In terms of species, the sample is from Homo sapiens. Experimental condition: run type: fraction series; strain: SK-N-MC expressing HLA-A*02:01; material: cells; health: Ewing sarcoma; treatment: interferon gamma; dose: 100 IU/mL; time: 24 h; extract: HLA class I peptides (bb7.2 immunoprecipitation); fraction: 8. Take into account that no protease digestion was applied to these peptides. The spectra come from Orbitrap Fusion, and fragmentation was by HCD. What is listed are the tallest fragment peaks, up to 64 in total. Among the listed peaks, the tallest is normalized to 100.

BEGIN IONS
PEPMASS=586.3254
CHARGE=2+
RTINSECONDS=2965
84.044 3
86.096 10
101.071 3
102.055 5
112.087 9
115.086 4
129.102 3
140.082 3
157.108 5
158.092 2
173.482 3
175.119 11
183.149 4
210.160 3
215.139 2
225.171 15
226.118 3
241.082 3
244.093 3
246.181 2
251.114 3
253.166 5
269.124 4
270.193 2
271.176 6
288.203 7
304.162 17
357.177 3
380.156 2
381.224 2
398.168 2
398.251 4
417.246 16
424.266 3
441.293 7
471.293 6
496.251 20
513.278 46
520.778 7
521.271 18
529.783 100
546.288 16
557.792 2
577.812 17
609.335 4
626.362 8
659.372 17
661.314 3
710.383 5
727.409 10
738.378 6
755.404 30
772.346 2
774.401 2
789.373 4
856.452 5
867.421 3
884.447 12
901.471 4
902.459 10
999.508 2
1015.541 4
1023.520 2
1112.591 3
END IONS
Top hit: RLQDIEERI
Match confidence: 99%
Chemical formula: C49H86N16O17; Monoisotopic mass: 1170.6357 Da; Matched intensity: 54%; Bonds covered: 8 of 8; Organism: Homo sapiens
Ion assignments: 288.203: y2, 417.246: y3, 546.288: y4, 659.372: y5, 774.401: y6, 902.459: y7, 1015.541: y8, 270.193: b2, 398.251: b3, 513.278: b4, 626.362: b5, 755.404: b6, 884.447: b7, 520.778: b8²⁺, 271.176: y2-NH3, 253.166: b2-NH3, 381.224: b3-NH3, 496.251: b4-NH3, 609.335: b5-NH3, 738.378: b6-NH3, 867.421: b7-NH3, 1023.520: b8-NH3, 727.409: a6, 856.452: a7, 577.812: parent-NH3²⁺, 244.093: QD internal, 357.177: LQD internal, 84.044: immonium E-H2O, 86.096: immonium L/I, 101.071: immonium Q, 102.055: immonium E, 112.087: immonium R-NH3